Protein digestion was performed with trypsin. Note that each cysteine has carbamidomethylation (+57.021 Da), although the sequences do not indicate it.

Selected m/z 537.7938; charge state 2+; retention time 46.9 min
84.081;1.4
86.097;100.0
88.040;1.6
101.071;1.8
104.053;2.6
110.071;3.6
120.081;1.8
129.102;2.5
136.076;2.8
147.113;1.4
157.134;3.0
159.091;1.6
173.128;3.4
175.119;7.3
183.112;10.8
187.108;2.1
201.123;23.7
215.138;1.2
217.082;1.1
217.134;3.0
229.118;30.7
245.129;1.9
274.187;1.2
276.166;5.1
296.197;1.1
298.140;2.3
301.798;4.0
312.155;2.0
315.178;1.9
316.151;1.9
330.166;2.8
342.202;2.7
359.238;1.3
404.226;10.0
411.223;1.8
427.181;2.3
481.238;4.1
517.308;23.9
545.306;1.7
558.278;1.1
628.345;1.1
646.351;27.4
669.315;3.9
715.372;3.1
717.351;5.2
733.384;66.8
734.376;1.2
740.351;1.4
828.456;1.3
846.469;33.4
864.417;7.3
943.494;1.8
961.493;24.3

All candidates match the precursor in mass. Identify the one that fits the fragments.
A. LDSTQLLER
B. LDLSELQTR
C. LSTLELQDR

B; LDLSELQTR.

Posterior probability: 99%
Peak identities:
imm. L/I	86.097
imm. D	88.040
imm. Q	101.071
y1	175.119
a2	201.123
SE internal	217.082
b2	229.118
y2	276.166
DLS-18 internal	298.140
LSE-18 internal	312.155
DLS internal	316.151
LSE internal	330.166
b3	342.202
y3	404.226
b4-18	411.223
y4	517.308
b5	558.278
y5-18	628.345
y5	646.351
y6-18	715.372
y6	733.384
y7-18	828.456
y7	846.469
y8	961.493